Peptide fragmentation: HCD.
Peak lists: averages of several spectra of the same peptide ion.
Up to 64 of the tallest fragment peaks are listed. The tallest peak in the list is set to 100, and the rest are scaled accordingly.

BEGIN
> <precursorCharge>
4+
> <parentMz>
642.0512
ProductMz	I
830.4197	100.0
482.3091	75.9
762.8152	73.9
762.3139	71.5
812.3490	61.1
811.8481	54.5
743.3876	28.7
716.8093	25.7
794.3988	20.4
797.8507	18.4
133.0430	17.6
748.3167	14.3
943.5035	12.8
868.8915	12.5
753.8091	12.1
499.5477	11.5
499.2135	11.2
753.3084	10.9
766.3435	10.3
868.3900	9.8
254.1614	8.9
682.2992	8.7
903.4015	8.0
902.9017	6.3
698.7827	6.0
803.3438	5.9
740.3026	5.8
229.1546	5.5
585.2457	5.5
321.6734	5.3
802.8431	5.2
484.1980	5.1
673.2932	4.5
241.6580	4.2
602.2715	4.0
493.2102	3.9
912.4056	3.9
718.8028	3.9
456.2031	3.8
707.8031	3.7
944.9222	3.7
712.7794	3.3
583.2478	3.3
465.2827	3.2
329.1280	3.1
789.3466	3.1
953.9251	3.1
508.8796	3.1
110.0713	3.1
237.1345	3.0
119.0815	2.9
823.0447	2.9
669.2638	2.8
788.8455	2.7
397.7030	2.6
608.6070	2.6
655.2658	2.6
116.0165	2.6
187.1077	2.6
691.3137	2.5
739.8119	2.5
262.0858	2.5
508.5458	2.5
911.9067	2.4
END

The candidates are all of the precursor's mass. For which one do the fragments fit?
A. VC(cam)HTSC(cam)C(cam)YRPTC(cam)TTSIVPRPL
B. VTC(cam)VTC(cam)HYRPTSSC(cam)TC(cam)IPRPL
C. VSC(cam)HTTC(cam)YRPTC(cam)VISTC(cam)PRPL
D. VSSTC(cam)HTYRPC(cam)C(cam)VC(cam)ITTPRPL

C, i.e. VSC(cam)HTTC(cam)YRPTC(cam)VISTC(cam)PRPL.

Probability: 0.99
Peak annotations: 229.1546 (y_2); 482.3091 (y_4); 241.6580 (y_4 2+); 321.6734 (y_5 2+); 743.3876 (y_6); 830.4197 (y_7); 943.5035 (y_8); 187.1077 (b_2); 484.1980 (b_4); 585.2457 (b_5); 583.2478 (b_9 2+); 682.2992 (b_11 2+); 762.3139 (b_12 2+); 508.5458 (b_12 3+); 811.8481 (b_13 2+); 868.3900 (b_14 2+); 911.9067 (b_15 2+); 465.2827 (y_4-NH3); 329.1280 (b_3-H2O); 673.2932 (b_11-H2O 2+); 753.3084 (b_12-H2O 2+); 802.8431 (b_13-H2O 2+); 902.9017 (b_15-H2O 2+); 903.4015 (b_15-NH3 2+); 953.9251 (b_16-NH3 2+); 456.2031 (a_4); 254.1614 (int(RP)); 262.0858 (int(TC(cam))); 110.0713 (immonium H); 133.0430 (immonium C(cam)); 508.8796 (b_12 3+ M+1); 753.8091 (b_12-H2O 2+ M+1); 762.8152 (b_12 2+ M+1); 803.3438 (b_13-H2O 2+ M+1); 812.3490 (b_13 2+ M+1); 868.8915 (b_14 2+ M+1); 912.4056 (b_15 2+ M+1)